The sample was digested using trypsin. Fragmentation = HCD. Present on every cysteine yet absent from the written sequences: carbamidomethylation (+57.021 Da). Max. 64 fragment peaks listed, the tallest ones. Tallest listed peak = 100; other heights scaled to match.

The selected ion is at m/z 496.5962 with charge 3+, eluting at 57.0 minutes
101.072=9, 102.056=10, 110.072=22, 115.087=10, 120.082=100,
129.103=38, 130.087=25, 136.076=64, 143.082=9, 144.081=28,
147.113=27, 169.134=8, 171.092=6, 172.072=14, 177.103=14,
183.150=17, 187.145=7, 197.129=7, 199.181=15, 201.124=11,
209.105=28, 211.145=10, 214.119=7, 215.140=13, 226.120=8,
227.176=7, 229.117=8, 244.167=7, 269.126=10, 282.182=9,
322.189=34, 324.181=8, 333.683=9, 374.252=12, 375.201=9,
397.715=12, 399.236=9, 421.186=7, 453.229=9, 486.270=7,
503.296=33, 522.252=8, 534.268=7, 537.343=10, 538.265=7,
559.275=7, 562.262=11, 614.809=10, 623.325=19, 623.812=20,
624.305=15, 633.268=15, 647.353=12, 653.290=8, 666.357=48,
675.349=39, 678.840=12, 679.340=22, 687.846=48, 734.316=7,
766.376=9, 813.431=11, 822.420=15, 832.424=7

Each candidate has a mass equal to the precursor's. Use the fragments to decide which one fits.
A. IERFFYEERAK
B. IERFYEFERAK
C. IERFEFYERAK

Answer: C

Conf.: 99%
Fragment ions: 102.056: imm(E) | 120.082: imm(F) | 129.103: y1-H2O | 130.087: y1-NH3 | 136.076: imm(Y) | 147.113: y1 | 201.124: y2-NH3 | 215.140: a2 | 333.683: y5^2 | 374.252: y3 | 399.236: b3 | 486.270: y4-NH3 | 503.296: y4 | 562.262: internal ERFE | 614.809: y9-NH3^2 | 623.325: y9^2 | 647.353: a5 | 666.357: y5 | 675.349: b5 | 678.840: y10-H2O^2 | 679.340: y10-NH3^2 | 687.846: y10^2 | 813.431: y6 | 822.420: b6